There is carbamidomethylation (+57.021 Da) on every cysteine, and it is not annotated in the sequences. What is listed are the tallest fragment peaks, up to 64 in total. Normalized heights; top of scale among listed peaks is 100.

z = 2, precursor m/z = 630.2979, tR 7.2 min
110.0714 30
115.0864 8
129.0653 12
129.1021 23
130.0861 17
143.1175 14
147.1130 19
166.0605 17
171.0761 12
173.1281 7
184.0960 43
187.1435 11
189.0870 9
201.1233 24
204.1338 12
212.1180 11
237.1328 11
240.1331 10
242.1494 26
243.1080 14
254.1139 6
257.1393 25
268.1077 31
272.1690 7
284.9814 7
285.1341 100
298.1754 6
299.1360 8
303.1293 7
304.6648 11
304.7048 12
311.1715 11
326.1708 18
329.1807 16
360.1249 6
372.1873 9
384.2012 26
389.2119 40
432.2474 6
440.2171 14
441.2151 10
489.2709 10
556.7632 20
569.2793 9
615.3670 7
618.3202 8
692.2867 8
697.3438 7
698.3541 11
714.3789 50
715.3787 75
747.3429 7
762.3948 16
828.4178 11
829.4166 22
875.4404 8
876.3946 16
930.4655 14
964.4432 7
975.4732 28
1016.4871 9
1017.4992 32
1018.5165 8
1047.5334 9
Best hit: FHVEEEGK(+100.02)GK, probability 0.99
PTMs: succinylation on K8
Molecular formula: C55H82N14O20
Monoisotopic mass: 1258.5830 Da
Mass error: -1.4 ppm
Intensity explained: 32%
Bond coverage: 9 of 9
Neutral mass: 1258.581 Da
Matched peaks: 147.1130 y1 +K, 204.1338 y2 +G, 432.2474 y3 +K(+100.02), 489.2709 y4 +G, 618.3202 y5 +E, 747.3429 y6 +E, 876.3946 y7 +E, 975.4732 y8 +V, 556.7632 y9++ +H, 285.1341 b2 +FH, 384.2012 b3 +V, 129.1021 y1-H2O, 130.0861 y1-NH3, 257.1393 a2, 110.0714 imm H

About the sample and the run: Origin (species): Mus musculus. Sample conditions: strain: C57BL/6; material: brain tissue; treatment: sham (saline injection); time: 3 days after surgery; extract: succinyllysine-enriched peptides. Peptides were generated by digestion with trypsin. Instrument used: Q Exactive HF. Fragmentation used: HCD.